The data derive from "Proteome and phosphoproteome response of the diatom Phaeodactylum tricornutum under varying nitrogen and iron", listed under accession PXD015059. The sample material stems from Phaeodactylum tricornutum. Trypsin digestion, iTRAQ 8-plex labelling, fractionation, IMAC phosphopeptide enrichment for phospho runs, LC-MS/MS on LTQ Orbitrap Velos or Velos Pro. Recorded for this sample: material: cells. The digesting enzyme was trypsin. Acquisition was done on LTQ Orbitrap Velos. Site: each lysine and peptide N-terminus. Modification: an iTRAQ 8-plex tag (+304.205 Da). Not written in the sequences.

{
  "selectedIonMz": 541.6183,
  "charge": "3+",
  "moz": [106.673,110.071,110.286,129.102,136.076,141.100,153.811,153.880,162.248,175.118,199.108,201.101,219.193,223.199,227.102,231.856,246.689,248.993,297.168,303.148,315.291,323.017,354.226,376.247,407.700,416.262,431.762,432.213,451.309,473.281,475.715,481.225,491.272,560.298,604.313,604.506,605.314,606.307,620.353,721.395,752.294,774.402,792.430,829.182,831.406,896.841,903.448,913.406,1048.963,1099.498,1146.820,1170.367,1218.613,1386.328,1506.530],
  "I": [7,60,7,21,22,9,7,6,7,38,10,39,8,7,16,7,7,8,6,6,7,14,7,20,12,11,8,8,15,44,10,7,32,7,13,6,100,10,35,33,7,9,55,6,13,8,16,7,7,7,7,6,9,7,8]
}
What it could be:
  ADNPEATFGGIAR	high
Molecular formula: C63[13C]7H111N20[15N]O23
Theoretical neutral mass: 1621.8367 Da
Bonds covered: 9 of 12
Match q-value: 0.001
Protein's organism: Phaeodactylum tricornutum
Measured neutral mass: 1621.833 Da
Residues the ladder does not order: P4-E5, G10-A12
Peak identities: y1 at 175.118 | y4 at 416.262 | y5 at 473.281 | y6 at 620.353 | y7 at 721.395 | y8 at 792.430 | b1 at 376.247 | b2 at 491.272 | b3 at 605.314 | b5 at 831.406 | y9-H2O at 903.448 | int PE-CO at 199.108 | int PE at 227.102